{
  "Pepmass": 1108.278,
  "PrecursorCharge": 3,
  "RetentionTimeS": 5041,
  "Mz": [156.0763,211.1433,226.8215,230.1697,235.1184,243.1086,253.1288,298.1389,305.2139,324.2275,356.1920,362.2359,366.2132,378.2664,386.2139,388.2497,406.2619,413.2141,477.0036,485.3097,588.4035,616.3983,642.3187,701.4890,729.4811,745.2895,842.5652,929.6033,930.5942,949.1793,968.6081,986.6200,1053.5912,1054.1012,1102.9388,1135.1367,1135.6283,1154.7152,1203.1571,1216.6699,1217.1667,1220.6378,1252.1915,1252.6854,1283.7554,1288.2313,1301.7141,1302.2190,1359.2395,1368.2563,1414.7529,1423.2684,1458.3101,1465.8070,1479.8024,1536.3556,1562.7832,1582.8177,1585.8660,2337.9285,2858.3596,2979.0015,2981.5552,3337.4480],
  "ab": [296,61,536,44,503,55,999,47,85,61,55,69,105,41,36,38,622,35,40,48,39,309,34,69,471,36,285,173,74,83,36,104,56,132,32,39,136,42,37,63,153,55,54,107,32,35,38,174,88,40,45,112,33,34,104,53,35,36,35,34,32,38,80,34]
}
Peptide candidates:
* [TMTpro]-TPLIISGPAESSTDK[TMTpro]YYAVNQIIPH (prob. 99%)
Modified residues: a TMTpro tag on the N-terminus and a TMTpro tag on K15; Formula: C139[13C]14H242N32[15N]4O45; Matched intensity: 69%; Bond coverage: 16 of 24; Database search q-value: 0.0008; Species: Bdellovibrio bacteriovorus; Termini: one end was not made by the enzyme
Peak labels:
y1: 156.0763
int(PL): 211.1433
y2-H2O: 235.1184
int(NQ): 243.1086
y2: 253.1288
int(PAE): 298.1389
cleaved tag: 305.2139
int(PLI): 324.2275
int(NQI): 356.1920
y3: 366.2132
a1: 378.2664
b1: 406.2619
int(AVNQ): 413.2141
b2-H2O: 485.3097
a3: 588.4035
b3: 616.3983
a4: 701.4890
b4: 729.4811
b5: 842.5652
b6: 929.6033
b7-H2O: 968.6081
b7: 986.6200
b15(2+): 1053.5912
b15(2+) isotope: 1054.1012
b16(2+): 1135.1367
b9: 1154.7152
b17(2+): 1216.6699
b17(2+) isotope: 1217.1667
b18(2+): 1252.1915
b18(2+) isotope: 1252.6854
b10: 1283.7554
b19(2+): 1301.7141

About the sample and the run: The protease used was trypsin. Measured on Orbitrap Fusion Lumos.